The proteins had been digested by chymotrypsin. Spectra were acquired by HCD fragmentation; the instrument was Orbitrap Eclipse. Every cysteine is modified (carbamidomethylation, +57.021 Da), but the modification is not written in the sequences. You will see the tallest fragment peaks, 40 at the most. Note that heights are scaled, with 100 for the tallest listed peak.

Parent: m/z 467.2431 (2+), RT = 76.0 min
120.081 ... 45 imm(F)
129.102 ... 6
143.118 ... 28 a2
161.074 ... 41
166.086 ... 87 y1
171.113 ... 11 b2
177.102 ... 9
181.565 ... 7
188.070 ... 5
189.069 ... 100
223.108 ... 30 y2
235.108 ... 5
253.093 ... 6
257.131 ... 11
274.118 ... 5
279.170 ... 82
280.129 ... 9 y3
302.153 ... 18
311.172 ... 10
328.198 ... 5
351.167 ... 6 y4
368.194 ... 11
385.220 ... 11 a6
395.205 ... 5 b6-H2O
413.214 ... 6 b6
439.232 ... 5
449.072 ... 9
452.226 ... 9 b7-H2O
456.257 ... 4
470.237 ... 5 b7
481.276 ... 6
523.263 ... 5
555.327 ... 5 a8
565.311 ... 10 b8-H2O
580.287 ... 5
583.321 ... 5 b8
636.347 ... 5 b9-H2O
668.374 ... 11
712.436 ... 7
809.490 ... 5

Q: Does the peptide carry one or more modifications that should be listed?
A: No, none.

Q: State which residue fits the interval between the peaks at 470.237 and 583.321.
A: The spacing comes out at 113.084. That corresponds to leucine or isoleucine (L/I), residue mass 113.084.

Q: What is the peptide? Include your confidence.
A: GLGGGAGLAGGF
Confidence in the match: 0.99